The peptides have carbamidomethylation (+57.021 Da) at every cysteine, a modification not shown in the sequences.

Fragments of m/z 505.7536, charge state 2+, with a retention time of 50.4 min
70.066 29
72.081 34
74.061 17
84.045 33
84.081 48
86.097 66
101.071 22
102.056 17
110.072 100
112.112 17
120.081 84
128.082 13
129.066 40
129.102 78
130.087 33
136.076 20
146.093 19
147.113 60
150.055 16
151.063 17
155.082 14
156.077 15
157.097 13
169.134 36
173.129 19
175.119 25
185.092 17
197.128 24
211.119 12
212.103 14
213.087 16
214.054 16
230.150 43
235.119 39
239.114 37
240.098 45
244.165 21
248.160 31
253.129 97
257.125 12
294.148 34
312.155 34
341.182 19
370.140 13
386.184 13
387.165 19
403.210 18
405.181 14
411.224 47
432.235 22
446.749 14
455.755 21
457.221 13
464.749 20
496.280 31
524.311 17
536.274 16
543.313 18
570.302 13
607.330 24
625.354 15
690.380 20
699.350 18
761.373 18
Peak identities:
147.113 y1
294.148 y2
536.274 y4
257.125 b2
129.102 y1-18
130.087 y1-17
230.150 y2-64
405.181 y3-18
543.313 y5-64
690.380 y6-64
239.114 b2-18
240.098 b2-17
386.184 b3-18
387.165 b3-17
457.221 b4-18
570.302 b5-18
699.350 b6-18
101.071 a1
84.045 imm E-18
84.081 imm K-17
86.097 imm L/I
102.056 imm E
120.081 imm F
Suggested sequence: QQFALEM(ox)K
Estimated probability: 98%
Competing matches: n/a
PTMs: oxidation on M7; Calculated mass: 1009.4903 Da; Backbone bonds with an ion: 4 of 7; Protein match: MICOS complex subunit MIC60-1 (immt-1, Q22505); Residues: 304-311; Observed mass: 1009.493 Da

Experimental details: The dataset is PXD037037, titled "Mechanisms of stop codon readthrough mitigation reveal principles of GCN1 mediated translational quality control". Species in the dataset: Caenorhabditis elegans and Homo sapiens. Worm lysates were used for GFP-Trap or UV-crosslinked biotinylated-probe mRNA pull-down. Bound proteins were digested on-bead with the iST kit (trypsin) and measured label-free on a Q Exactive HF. For digestion, trypsin was used. The spectra come from Q Exactive HF, and fragmentation was by HCD.